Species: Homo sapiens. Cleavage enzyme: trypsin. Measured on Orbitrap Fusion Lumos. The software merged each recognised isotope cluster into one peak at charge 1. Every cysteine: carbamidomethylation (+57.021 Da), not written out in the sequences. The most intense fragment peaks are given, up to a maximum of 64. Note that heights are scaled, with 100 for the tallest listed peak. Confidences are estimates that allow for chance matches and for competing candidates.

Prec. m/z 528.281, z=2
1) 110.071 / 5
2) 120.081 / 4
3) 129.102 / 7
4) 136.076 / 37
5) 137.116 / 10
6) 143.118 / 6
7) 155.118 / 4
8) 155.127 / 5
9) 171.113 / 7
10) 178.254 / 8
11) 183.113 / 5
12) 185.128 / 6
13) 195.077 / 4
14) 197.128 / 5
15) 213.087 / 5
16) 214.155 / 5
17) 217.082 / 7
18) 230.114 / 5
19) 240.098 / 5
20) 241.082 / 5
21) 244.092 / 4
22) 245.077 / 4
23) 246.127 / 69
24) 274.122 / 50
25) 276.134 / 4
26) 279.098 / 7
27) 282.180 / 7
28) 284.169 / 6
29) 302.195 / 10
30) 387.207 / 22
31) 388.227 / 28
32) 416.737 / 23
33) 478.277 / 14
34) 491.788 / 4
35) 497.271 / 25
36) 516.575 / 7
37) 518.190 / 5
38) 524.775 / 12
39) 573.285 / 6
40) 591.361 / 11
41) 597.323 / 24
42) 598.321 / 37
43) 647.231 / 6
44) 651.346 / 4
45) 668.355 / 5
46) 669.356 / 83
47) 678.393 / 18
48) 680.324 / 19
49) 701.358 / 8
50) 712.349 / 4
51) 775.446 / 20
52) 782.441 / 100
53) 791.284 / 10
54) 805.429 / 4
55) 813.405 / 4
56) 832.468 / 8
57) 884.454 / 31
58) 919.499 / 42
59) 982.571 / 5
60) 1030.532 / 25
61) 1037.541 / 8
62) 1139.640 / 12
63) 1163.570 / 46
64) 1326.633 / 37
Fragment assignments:
y_1+ 185.128
y_2+ 282.180
y_5+ 497.271
y_6+ 598.321
y_7+ 669.356
y_8+ 782.441
b_2+ 274.122
b_3+ 387.207
y_7-H2O+ 651.346
a_2+ 246.127
internal ATG 230.114
Rank 1: CLIATGGTPR(+10)
Confidence: high, 99%
Mods: a heavy SILAC label on R10 | Theoretical neutral mass: 1054.5469 Da | Bond coverage: 6 of 9 | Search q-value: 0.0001 | Protein match: Apoptosis-inducing factor 1, mitochondrial (AIFM1, O95831) | Location: 256-265 | Protein's organism: Homo sapiens | Precursor neutral mass: 1054.547 Da | Residues the ladder does not order: C1-L2, G6-T8